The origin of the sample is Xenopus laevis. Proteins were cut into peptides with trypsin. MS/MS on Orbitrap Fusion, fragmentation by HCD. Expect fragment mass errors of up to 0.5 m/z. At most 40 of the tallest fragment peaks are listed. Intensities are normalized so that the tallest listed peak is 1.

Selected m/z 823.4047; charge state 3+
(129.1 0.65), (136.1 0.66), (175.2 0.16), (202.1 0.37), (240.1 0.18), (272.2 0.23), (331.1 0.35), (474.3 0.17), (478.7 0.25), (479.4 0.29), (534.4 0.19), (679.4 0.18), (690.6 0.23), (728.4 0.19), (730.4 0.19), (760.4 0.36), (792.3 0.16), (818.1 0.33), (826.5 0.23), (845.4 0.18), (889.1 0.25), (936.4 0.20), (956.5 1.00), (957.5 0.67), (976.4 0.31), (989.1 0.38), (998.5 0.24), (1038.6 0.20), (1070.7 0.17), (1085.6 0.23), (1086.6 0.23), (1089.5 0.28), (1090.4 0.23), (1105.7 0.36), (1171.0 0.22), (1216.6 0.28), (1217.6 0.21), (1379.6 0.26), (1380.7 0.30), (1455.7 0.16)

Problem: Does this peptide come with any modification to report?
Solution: The answer is no.

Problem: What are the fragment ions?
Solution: 175.2: y1 | 474.3: y4 | 730.4: y6 | 956.5: y8 | 478.7: y8 2+ | 1085.6: y9 | 1216.6: y10 | 1379.6: y11 | 690.6: y11 2+ | 1171.0: y20 2+ | 845.4: b8 | 976.4: b9 | 1089.5: b10 | 1038.6: b18-H2O 2+ | 331.1: a3 | 989.1: b17-H2O 2+ or y17-H2O 2+ | 136.1: imm Y | 957.5: y8 iso1 | 1090.4: b10 iso1 | 1217.6: y10 iso1

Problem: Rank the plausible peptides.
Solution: KMVDNGEAMIYMEPEKQVISR - very strong

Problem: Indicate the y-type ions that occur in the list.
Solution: y1, y4, y6, y8, y9, y10, y11 and y20.

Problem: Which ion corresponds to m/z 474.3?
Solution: m/z 474.3 = y4; the last 4 residues (VISR), charge 1+.